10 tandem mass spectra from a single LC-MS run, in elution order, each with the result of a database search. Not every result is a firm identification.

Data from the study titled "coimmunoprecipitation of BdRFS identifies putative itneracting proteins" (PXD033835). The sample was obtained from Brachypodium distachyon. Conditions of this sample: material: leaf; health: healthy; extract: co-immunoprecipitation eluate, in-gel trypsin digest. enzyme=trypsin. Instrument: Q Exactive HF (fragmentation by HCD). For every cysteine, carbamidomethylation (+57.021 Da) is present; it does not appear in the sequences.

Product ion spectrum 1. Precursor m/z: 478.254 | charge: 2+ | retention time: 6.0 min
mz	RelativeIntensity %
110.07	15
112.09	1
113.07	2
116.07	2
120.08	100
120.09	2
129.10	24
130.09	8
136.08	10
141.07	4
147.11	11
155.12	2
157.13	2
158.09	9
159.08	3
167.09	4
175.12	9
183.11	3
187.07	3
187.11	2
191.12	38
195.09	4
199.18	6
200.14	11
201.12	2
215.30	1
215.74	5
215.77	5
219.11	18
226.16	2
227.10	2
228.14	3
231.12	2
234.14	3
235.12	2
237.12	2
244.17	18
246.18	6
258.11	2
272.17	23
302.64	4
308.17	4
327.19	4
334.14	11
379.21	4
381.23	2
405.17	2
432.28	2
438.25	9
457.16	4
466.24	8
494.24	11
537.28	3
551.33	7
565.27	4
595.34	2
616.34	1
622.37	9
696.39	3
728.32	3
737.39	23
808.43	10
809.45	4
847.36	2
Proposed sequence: FADALGHPK
How sure: 0.99
Modified residues: none
Theoretical neutral mass: 954.4923 Da
Intensity explained: 66%
Order not fixed by the main ion series: none
Peak identities:
H immonium: 110.07
F immonium: 120.08
y1-H2O: 129.10
y1-NH3: 130.09
y1: 147.11
int(AD-CO): 159.08
int(GH-CO): 167.09
int(AD): 187.07
a2: 191.12
int(GH): 195.09
b2: 219.11
y2-H2O: 226.16
int(HP): 235.12
y2: 244.17
int(ADA): 258.11
int(LGH): 308.17
b3: 334.14
int(ALGH): 379.21
y3: 381.23
b4: 405.17
y4: 438.25
y5: 551.33
y6: 622.37
y7: 737.39
y8: 808.43

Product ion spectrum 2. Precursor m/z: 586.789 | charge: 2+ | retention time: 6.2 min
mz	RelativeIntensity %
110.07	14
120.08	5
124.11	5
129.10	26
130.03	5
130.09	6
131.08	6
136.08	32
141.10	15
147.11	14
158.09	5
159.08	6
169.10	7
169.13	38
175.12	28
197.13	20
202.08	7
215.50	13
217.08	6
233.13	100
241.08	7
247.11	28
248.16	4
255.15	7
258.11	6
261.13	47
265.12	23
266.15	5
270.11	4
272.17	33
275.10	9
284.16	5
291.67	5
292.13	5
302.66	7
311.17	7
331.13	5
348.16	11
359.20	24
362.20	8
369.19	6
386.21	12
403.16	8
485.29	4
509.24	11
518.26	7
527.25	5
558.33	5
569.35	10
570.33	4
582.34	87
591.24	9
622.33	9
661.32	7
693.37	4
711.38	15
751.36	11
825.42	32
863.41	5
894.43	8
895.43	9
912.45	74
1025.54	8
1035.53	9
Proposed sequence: M(ox)LSNEPVNPR
How sure: 0.99
Modified residues: oxidation on M1
Theoretical neutral mass: 1171.5656 Da
Intensity explained: 56%
Order not fixed by the main ion series: none
Peak identities:
y1-NH3: 158.09
y1: 175.12
b2-CH4SO: 197.13
a2: 233.13
y2-NH3: 255.15
b2: 261.13
y2: 272.17
b3-CH4SO: 284.16
y5 2+: 291.67
int(PVN): 311.17
int(SNE): 331.13
b3: 348.16
y3-NH3: 369.19
y3: 386.21
y4: 485.29
b5-CH4SO: 527.25
y5: 582.34
b5: 591.24
y6-H2O: 693.37
y6: 711.38
y7: 825.42
y8-NH3: 895.43
y8: 912.45
y9: 1025.54

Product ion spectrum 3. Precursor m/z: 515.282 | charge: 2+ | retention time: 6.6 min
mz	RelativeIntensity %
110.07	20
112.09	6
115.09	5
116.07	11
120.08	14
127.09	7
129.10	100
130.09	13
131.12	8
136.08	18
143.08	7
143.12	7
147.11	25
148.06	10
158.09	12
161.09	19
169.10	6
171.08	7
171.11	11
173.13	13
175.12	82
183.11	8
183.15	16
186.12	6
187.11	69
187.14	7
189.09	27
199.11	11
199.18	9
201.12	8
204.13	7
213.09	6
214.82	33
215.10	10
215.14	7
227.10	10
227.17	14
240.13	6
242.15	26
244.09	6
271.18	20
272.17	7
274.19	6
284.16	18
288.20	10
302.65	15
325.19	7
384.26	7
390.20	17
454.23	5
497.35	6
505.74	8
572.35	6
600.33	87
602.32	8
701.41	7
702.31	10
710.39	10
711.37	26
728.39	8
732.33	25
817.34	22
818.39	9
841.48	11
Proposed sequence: TSIQPINEK
How sure: 0.95
Modified residues: none
Theoretical neutral mass: 1028.5502 Da
Intensity explained: 36%
Order not fixed by the main ion series: T1-S2, P5-I6, N7-E8
Peak identities:
y1-H2O: 129.10
y1-NH3: 130.09
y1: 147.11
a2: 161.09
b2-H2O: 171.08
b2: 189.09
b3-H2O: 284.16
int(PIN): 325.19
y3: 390.20
int(PINE): 454.23
y5: 600.33
y6-H2O: 710.39
y6-NH3: 711.37
y6: 728.39
y7: 841.48

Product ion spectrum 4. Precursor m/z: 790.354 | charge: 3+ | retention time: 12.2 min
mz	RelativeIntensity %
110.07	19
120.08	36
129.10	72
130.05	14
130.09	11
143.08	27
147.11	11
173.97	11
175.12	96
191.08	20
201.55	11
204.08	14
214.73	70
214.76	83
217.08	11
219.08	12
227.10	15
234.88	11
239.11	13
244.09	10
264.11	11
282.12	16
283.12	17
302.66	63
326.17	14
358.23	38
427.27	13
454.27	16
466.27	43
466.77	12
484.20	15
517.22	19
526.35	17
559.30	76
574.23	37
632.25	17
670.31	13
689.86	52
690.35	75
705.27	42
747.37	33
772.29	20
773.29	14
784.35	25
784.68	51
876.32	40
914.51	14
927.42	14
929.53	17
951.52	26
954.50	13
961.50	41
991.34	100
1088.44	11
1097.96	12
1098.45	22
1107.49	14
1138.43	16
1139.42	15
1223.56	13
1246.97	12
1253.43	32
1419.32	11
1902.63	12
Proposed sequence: CAERDEDDFNGESETAVLRR
How sure: 0.90
Modified residues: only the fixed ones
Theoretical neutral mass: 2368.0350 Da
Intensity explained: 41%
Order not fixed by the main ion series: C1-R4, E6-D7, G11-E12, S13-E14, T15-R19
Peak identities:
F immonium: 120.08
y1: 175.12
a2: 204.08
int(ES): 217.08
y6 2+: 358.23
y3-NH3: 427.27
y8 2+: 466.27
b4: 517.22
y4-NH3: 526.35
y10 2+: 559.30
b5: 632.25
y12 2+: 689.86
y13 2+: 747.37
precursor-H2O 3+: 784.35
precursor-NH3 3+: 784.68
b7: 876.32
y8-NH3: 914.51
b8: 991.34
b19 2+: 1097.96
b9: 1138.43

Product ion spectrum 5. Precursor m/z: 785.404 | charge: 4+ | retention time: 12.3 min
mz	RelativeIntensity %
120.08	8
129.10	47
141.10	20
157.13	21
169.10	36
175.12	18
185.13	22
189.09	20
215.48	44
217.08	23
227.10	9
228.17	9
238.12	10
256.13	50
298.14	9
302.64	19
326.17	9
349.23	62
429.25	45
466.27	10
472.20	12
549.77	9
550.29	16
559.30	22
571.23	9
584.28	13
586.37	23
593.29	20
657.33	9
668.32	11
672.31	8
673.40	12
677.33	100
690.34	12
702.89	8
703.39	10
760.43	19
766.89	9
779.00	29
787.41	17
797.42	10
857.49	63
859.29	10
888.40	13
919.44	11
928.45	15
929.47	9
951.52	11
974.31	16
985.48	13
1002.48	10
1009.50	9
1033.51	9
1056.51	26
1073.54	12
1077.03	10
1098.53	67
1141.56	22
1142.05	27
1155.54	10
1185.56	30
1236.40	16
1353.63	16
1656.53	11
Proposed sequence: IASESFDGPRPARSEPASPISEPSSPSKVR
How sure: 0.90
Modified residues: none
Theoretical neutral mass: 3137.5742 Da
Intensity explained: 31%
Order not fixed by the main ion series: I1-A2, S3-S18, P19-I20, P26-V29
Peak identities:
F immonium: 120.08
a2: 157.13
y1: 175.12
b2: 185.13
int(PAS-H2O): 238.12
int(PAS): 256.13
int(EPA): 298.14
y8 2+: 429.25
int(PASPI): 466.27
y5: 586.37
y6: 673.40
y7: 760.43
y8: 857.49
b18-H2O 2+: 919.44
b18 2+: 928.45
y28 3+: 985.48
b20 2+: 1033.51
y10: 1073.54
b21 2+: 1077.03
b22 2+: 1141.56

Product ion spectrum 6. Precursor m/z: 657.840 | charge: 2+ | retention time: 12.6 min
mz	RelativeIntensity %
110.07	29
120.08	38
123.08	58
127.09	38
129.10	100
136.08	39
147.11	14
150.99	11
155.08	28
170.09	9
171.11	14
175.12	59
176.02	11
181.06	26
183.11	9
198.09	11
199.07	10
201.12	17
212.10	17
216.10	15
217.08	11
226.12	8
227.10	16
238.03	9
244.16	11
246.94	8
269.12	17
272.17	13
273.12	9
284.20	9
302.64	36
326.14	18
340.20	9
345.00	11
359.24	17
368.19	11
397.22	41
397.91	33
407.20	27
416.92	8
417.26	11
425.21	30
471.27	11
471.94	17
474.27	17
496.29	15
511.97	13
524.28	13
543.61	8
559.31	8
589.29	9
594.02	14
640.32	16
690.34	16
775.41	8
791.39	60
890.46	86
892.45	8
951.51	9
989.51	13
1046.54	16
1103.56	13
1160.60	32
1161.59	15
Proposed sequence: GPGGGVVTTDDALR
How sure: 0.99
Modified residues: none
Theoretical neutral mass: 1313.6575 Da
Intensity explained: 43%
Order not fixed by the main ion series: G1-P2, A12-L13
Peak identities:
a2: 127.09
b2: 155.08
y1: 175.12
b3: 212.10
b4: 269.12
y3: 359.24
int(PGGGV): 368.19
a6: 397.22
b6-H2O: 407.20
b6: 425.21
y4: 474.27
a7: 496.29
b7: 524.28
y5: 589.29
y6: 690.34
y7: 791.39
y8: 890.46
y9: 989.51
y10: 1046.54
y11: 1103.56
y12: 1160.60

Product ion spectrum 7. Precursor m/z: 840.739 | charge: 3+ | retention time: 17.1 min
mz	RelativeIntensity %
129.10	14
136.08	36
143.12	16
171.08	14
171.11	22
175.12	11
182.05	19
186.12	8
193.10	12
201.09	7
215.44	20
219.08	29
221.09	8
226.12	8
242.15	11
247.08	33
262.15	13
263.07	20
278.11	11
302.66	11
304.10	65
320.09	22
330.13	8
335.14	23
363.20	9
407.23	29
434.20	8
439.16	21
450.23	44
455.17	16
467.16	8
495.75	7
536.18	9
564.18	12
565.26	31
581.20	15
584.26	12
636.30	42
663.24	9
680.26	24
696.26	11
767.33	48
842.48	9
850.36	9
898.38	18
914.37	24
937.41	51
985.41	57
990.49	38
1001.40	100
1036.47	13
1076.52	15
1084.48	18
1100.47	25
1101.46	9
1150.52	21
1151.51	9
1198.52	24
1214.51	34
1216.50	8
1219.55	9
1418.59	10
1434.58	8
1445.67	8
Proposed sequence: VAEELQKYDPQNDPNVTGDPYK
How sure: 0.60
Peak identities:
y1-H2O: 129.10
Y immonium: 136.08
a2: 143.12
b2: 171.11
y3: 407.23
y9 2+: 495.75
y9: 990.49
b9: 1076.52
y11: 1219.55

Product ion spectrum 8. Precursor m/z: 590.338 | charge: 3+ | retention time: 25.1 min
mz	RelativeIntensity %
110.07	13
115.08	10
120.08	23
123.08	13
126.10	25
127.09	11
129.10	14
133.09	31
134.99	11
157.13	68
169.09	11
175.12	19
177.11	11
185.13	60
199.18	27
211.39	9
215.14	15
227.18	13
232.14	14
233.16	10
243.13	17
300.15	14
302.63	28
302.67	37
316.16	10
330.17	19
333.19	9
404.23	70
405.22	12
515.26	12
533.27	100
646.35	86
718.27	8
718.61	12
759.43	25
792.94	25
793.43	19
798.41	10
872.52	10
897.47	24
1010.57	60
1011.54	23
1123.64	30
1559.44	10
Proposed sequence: LADAGVRDVLILEATGR
How sure: 0.99
Modified residues: none
Theoretical neutral mass: 1767.9843 Da
Intensity explained: 67%
Order not fixed by the main ion series: L1-A2, A4-D8
Peak identities:
a2: 157.13
y1: 175.12
b2: 185.13
int(LI-CO): 199.18
int(LE-CO): 215.14
int(LI): 227.18
y2: 232.14
int(LE): 243.13
b3: 300.15
y3-NH3: 316.16
y3: 333.19
y4: 404.23
y5-H2O: 515.26
y5: 533.27
y6: 646.35
y7: 759.43
y15 2+: 792.94
b8: 798.41
y8: 872.52
b9: 897.47
b10: 1010.57
b11: 1123.64

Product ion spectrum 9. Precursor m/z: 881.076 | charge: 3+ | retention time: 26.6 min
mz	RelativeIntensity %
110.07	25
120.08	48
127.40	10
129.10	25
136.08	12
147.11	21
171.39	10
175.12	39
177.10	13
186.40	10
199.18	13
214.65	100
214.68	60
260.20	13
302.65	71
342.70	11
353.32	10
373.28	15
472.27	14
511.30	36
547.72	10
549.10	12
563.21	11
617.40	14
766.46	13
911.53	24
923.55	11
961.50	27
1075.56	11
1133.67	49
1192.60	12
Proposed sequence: not identified

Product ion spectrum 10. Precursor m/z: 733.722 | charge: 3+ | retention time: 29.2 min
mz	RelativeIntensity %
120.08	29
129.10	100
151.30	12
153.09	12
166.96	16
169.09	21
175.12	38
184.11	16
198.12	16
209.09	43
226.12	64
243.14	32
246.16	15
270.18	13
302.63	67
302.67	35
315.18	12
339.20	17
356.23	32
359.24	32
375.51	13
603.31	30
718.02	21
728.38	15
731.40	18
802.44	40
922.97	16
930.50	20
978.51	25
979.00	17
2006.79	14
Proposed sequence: no reliable match